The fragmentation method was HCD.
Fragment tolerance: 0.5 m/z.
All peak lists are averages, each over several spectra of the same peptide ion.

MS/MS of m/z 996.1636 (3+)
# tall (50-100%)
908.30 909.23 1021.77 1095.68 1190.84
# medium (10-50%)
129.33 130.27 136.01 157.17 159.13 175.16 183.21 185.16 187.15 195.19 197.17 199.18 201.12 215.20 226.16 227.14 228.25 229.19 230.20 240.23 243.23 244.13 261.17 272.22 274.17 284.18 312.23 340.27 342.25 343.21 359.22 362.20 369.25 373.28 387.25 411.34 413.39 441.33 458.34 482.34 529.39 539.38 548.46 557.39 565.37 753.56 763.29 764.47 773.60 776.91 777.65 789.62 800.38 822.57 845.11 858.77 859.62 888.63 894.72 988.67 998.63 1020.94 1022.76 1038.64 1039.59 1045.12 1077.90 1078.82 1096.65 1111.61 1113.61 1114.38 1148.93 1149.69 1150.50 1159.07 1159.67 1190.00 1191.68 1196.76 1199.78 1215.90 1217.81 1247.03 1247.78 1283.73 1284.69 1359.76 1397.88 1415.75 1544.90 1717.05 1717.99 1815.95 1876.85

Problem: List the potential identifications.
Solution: IAVSADIPMLVC(+57.02)GDFNSTPGSTSHGLLAR
Confidence: 0.99
Alternatives: -

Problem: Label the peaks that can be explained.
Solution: {"1095.68": "y11", "858.77": "y17++", "1159.07": "y22++", "1096.65": "y11 M+1", "185.16": "b2", "342.25": "y3-NH3", "557.39": "b6", "229.19": "y2-NH3", "175.16": "y1", "529.39": "y5", "157.17": "a2 or y1-H2O", "1196.76": "y12", "1045.12": "y20++", "1283.73": "y13", "1397.88": "y14", "988.67": "y19++", "284.18": "b3", "359.22": "y3", "1284.69": "y13 M+1", "1876.85": "y18", "753.56": "y7", "539.38": "b6-H2O", "998.63": "y10", "1717.05": "y17", "1544.90": "y15", "1215.90": "y23++", "1717.99": "y17 M+1"}

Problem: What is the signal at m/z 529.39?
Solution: That peak, m/z 529.39, is y5: the last 5 residues (GLLAR), charge 1+.

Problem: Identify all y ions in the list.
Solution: y1, y3, y5, y7, y10, y11, y12, y13, y14, y15, y17, y18, y19, y20, y22 and y23.

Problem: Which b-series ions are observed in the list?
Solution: b2, b3 and b6.